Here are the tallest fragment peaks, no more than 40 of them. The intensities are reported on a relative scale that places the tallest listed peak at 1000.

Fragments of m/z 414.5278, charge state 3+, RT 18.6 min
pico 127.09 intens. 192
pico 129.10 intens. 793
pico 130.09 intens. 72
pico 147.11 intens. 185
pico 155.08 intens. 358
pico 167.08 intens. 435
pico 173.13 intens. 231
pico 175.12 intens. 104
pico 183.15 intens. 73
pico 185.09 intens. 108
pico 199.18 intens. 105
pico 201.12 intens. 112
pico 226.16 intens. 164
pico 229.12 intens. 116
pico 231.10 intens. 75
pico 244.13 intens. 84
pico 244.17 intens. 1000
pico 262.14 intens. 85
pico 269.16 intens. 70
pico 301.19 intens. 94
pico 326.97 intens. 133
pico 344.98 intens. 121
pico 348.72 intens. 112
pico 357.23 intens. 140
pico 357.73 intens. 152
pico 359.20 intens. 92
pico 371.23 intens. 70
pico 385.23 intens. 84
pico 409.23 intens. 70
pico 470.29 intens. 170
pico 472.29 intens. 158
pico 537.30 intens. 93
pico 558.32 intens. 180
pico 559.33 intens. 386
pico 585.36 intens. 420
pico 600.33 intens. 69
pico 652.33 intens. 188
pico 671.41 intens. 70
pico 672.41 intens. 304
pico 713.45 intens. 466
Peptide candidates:
1. EMETVDFKDK (0.90)
Mods: none
Chemical formula: C53H84N12O20S
Calculated mass: 1240.5646 Da
Error: -2.4 ppm
Backbone bonds with an ion: 4 of 9
From protein: Serpin B5 (SERPINB5, A0A3Q1NF64)
Protein's organism: Bos taurus
Measured neutral mass: 1240.562 Da
Order taken from the database: E1-V5, F7-K8
Identified fragments: y1-18 (129.10), y1-17 (130.09), y1 (147.11), y2-18 (244.13), y2 (262.14), y4^2+ (269.16), y4 (537.30), y5 (652.33)

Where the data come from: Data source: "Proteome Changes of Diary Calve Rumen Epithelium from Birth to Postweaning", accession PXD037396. Biological source: Bos taurus. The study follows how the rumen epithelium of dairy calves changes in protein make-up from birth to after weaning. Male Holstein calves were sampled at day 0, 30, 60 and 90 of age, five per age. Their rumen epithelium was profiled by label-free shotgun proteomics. Experimental condition: strain: Holstein; material: rumen epithelium. Proteins were subjected to digestion with trypsin. Setup: Q Exactive HF, HCD.